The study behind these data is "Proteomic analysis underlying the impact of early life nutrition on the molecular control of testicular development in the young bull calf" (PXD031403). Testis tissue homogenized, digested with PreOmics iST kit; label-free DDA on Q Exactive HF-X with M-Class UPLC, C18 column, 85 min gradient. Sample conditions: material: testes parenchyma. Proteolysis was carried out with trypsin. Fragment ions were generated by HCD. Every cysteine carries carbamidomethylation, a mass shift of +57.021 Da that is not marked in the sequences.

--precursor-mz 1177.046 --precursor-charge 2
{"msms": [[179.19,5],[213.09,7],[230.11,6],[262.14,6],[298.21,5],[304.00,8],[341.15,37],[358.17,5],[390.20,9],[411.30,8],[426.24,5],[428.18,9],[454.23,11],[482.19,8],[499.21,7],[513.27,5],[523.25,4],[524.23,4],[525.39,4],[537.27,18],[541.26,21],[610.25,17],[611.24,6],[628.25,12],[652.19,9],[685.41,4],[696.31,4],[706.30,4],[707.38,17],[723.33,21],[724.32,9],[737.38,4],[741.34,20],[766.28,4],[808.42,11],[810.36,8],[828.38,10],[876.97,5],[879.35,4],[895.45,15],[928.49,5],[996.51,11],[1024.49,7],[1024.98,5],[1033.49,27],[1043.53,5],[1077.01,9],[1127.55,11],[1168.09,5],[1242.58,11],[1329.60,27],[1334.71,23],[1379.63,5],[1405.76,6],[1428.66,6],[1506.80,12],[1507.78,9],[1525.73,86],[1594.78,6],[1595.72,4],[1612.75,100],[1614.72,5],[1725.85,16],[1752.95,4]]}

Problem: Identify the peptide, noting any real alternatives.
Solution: {"EASPDQISPVSDMTSTGLFQDK": 0.99}

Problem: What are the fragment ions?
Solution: [(1612.75, "y15"), (1525.73, "y14"), (341.15, "int. PDQ"), (1329.60, "y12"), (1033.49, "y19^2"), (541.26, "int. PDQIS"), (723.33, "b7-H2O"), (741.34, "b7"), (537.27, "y4"), (610.25, "b6-H2O"), (707.38, "y6"), (1725.85, "y16"), (895.45, "y8"), (628.25, "b6"), (808.42, "y7"), (1127.55, "y10"), (1242.58, "y11"), (454.23, "int. PDQI"), (996.51, "y9"), (828.38, "b8"), (390.20, "y3"), (1077.01, "y20^2"), (724.32, "b7-NH3"), (428.18, "int. SPDQ"), (810.36, "b8-H2O"), (482.19, "b5-H2O"), (1024.49, "b10"), (213.09, "int. PD"), (611.24, "b6-NH3"), (1428.66, "y13"), (262.14, "y2"), (426.24, "int. QISP"), (1024.98, "y19-NH3^2"), (1595.72, "y15-NH3")]

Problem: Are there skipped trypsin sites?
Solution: Count: 0.

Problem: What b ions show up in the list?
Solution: b6, b7, b8 and b10.

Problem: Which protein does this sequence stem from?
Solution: Microtubule associated protein 1B (MAP1B, A0A3Q1MTY6), residues 1430 to 1451.